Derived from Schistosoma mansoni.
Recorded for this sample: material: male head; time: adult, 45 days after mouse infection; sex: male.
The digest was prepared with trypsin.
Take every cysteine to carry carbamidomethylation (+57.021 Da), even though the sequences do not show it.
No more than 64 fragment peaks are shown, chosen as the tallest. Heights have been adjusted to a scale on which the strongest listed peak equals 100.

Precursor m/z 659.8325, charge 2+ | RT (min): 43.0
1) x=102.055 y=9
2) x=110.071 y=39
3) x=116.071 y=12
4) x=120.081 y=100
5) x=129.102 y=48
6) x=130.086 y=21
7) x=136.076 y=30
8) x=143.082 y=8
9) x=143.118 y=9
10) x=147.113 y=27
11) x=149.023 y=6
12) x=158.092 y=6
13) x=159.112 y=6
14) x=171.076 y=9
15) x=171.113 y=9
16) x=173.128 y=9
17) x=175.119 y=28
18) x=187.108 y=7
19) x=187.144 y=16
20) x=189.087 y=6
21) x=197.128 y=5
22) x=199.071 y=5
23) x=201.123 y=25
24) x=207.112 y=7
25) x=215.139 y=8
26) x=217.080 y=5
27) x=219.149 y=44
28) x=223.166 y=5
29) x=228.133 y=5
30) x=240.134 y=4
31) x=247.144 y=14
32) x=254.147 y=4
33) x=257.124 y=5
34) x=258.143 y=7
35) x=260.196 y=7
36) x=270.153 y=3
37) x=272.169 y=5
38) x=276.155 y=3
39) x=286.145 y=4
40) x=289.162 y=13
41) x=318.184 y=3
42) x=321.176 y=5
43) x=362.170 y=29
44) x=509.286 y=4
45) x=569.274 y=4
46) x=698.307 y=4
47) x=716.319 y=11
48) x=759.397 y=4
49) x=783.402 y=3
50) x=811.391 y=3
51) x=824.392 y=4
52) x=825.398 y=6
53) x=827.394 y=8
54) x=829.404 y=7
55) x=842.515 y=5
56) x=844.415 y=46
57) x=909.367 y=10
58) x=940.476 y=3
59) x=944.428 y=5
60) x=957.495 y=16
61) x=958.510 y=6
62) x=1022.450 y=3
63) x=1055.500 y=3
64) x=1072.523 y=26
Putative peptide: FVDLPARDEEK 99%
Elemental formula: C58H91N15O20 | Calculated mass: 1317.6565 Da | Precursor error: -4.6 ppm | Matched intensity: 51% | Cleavages seen: 5 of 10 | Neutral mass: 1317.650 Da
Fragment annotation:
1) x=102.055 y=9 [imm(E)]
2) x=110.071 y=39 [unknown]
3) x=116.071 y=12 [unknown]
4) x=120.081 y=100 [imm(F)]
5) x=129.102 y=48 [y1-H2O]
6) x=130.086 y=21 [y1-NH3]
7) x=136.076 y=30 [unknown]
8) x=143.082 y=8 [unknown]
9) x=143.118 y=9 [unknown]
10) x=147.113 y=27 [y1]
11) x=149.023 y=6 [unknown]
12) x=158.092 y=6 [unknown]
13) x=159.112 y=6 [unknown]
14) x=171.076 y=9 [unknown]
15) x=171.113 y=9 [unknown]
16) x=173.128 y=9 [unknown]
17) x=175.119 y=28 [unknown]
18) x=187.108 y=7 [unknown]
19) x=187.144 y=16 [unknown]
20) x=189.087 y=6 [unknown]
21) x=197.128 y=5 [unknown]
22) x=199.071 y=5 [unknown]
23) x=201.123 y=25 [unknown]
24) x=207.112 y=7 [unknown]
25) x=215.139 y=8 [unknown]
26) x=217.080 y=5 [unknown]
27) x=219.149 y=44 [a2]
28) x=223.166 y=5 [unknown]
29) x=228.133 y=5 [unknown]
30) x=240.134 y=4 [unknown]
31) x=247.144 y=14 [b2]
32) x=254.147 y=4 [unknown]
33) x=257.124 y=5 [unknown]
34) x=258.143 y=7 [y2-H2O]
35) x=260.196 y=7 [unknown]
36) x=270.153 y=3 [unknown]
37) x=272.169 y=5 [unknown]
38) x=276.155 y=3 [y2]
39) x=286.145 y=4 [unknown]
40) x=289.162 y=13 [unknown]
41) x=318.184 y=3 [unknown]
42) x=321.176 y=5 [unknown]
43) x=362.170 y=29 [b3]
44) x=509.286 y=4 [unknown]
45) x=569.274 y=4 [unknown]
46) x=698.307 y=4 [PARDEE internal]
47) x=716.319 y=11 [unknown]
48) x=759.397 y=4 [unknown]
49) x=783.402 y=3 [unknown]
50) x=811.391 y=3 [unknown]
51) x=824.392 y=4 [unknown]
52) x=825.398 y=6 [unknown]
53) x=827.394 y=8 [y7-NH3]
54) x=829.404 y=7 [unknown]
55) x=842.515 y=5 [unknown]
56) x=844.415 y=46 [y7]
57) x=909.367 y=10 [unknown]
58) x=940.476 y=3 [y8-NH3]
59) x=944.428 y=5 [unknown]
60) x=957.495 y=16 [y8]
61) x=958.510 y=6 [unknown]
62) x=1022.450 y=3 [unknown]
63) x=1055.500 y=3 [y9-NH3]
64) x=1072.523 y=26 [y9]